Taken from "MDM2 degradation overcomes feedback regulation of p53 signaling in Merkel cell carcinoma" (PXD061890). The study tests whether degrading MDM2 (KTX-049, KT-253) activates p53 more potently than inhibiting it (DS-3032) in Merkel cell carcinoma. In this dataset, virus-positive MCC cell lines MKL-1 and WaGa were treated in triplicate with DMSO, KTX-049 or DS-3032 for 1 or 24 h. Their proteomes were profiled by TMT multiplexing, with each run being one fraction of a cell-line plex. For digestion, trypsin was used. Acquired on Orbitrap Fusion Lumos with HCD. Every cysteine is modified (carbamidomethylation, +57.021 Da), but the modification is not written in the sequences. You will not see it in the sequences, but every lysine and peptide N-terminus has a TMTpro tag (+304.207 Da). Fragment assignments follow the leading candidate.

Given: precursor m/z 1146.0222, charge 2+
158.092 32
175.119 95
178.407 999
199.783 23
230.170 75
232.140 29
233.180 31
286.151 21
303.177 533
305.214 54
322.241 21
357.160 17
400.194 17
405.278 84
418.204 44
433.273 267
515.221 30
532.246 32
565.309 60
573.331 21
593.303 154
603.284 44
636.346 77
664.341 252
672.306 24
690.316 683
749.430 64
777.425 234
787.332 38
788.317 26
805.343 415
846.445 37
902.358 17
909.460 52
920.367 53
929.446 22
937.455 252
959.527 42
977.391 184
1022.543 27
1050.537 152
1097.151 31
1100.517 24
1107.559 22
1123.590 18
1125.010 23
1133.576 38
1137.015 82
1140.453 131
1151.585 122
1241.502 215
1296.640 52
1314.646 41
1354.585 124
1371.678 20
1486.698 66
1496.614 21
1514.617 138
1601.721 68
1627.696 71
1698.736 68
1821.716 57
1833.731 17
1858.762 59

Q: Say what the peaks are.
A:
m/z 158.09: y1-NH3
m/z 175.12: y1
m/z 232.14: y2
m/z 286.15: y3-NH3
m/z 303.18: y3
m/z 305.21: tag ion
m/z 400.19: y4-H2O
m/z 405.28: a1
m/z 418.20: y4
m/z 433.27: b1
m/z 515.22: y5-NH3
m/z 532.25: y5
m/z 565.31: a2
m/z 593.30: b2
m/z 603.28: y6
m/z 636.35: a3
m/z 664.34: b3
m/z 672.31: y7-H2O
m/z 690.32: y7
m/z 749.43: a4
m/z 777.43: b4
m/z 787.33: y8-H2O
m/z 788.32: y8-NH3
m/z 805.34: y8
m/z 902.36: y9-H2O
m/z 909.46: a5
m/z 920.37: y9
m/z 937.46: b5
m/z 977.39: y10
m/z 1022.54: a6
m/z 1050.54: b6
m/z 1123.59: a7
m/z 1133.58: b7-H2O
m/z 1137.02: precursor-H2O++
m/z 1140.45: y11
m/z 1151.59: b7
m/z 1241.50: y12
m/z 1296.64: b8-H2O
m/z 1314.65: b8
m/z 1354.59: y13
m/z 1371.68: b9
m/z 1486.70: b10
m/z 1496.61: y14-H2O
m/z 1514.62: y14
m/z 1601.72: b11
m/z 1627.70: y15
m/z 1698.74: y16
m/z 1858.76: y17

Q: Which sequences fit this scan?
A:
1. QCALCLTYGDDSANDAGR (99%)

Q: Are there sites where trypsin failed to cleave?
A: No, none.